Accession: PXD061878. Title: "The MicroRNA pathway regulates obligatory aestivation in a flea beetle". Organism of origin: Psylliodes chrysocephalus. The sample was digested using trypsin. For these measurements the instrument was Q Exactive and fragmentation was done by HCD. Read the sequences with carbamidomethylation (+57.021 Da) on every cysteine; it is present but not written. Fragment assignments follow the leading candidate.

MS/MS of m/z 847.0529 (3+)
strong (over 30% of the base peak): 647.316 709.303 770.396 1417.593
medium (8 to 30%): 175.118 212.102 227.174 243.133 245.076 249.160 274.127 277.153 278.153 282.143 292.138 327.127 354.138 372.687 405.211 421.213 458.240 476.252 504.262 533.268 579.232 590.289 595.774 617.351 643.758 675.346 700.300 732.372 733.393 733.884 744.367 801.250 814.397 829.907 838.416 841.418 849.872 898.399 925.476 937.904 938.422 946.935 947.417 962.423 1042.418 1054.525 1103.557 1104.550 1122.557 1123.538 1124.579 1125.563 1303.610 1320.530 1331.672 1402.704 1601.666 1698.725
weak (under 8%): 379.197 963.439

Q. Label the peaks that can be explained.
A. 709.303 y13(2+) | 647.316 b7 | 1417.593 y13 | 849.872 y16(2+) | 1122.557 b12 | 744.367 b8 | 504.262 y4 | 841.418 b9 | 898.399 y17(2+) | 249.160 a2 | 1601.666 y15 | 1104.550 b12-18 | 243.133 y2-18 | 617.351 y5 | 1698.725 y16 | 946.935 y18(2+) | 405.211 b3 | 938.422 y18-17(2+) | 277.153 b2 | 245.076 int(DE) | 1320.530 y12 | 590.289 b6 | 282.143 int(PPS) | 533.268 b5 | 962.423 y8 | 937.904 y18-18(2+) | 327.127 int(PGGD) | 732.372 y6 | 700.300 y13-18(2+) | 212.102 int(GGP) | 379.197 int(PPPS)

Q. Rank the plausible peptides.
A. LYQGAGGPPPPSPGGDEDDDLKDEL [0.99]

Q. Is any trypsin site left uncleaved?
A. Missed after K22; count 1.

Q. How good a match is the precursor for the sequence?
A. Theoretical m/z 847.0539; mass error -1.2 ppm.

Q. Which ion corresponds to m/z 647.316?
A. The peak at m/z 647.316 comes from b7, that is, the first 7 residues (LYQGAGG), charge 1+.